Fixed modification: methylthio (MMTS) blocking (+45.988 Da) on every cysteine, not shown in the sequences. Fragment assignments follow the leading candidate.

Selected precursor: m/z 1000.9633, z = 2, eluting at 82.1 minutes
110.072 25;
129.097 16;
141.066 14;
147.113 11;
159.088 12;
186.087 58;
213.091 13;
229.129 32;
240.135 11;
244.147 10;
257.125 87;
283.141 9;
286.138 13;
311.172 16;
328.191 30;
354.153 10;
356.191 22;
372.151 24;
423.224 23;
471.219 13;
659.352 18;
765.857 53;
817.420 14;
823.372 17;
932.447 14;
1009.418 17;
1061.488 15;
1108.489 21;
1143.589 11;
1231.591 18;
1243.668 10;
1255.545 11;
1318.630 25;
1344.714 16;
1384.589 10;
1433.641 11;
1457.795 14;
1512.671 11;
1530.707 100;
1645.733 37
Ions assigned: 147.113 is y1, 423.224 is y3, 659.352 is y5, 817.420 is y7, 932.447 is y8, 1061.488 is y9, 1231.591 is y11, 1318.630 is y12, 1530.707 is y14, 765.857 is y14 2+, 1645.733 is y15, 823.372 is y15 2+, 186.087 is b3, 257.125 is b4, 356.191 is b5, 471.219 is b6, 229.129 is a4, 286.138 is int(AVD), 110.072 is immonium H
Putative peptide: GGAAVDPDSGLEDSAHVFEK - high, 99%
Monoisotopic mass: 1999.9123 Da
Precursor error: -0.1 ppm
Explained intensity: 67%
Bond coverage: 12 of 19
Protein match: Poly [ADP-ribose] polymerase 1 (PARP1, P26446)
Location: 526-545
Taxon: Gallus gallus

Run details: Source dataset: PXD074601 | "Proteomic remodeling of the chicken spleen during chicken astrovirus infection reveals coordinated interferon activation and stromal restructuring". Organism(s): Gallus gallus. Recorded for this sample: strain: specific-pathogen-free White Leghorn; material: spleen; time: 4 days post-infection. Digestion enzyme: trypsin. Spectra from Q Exactive.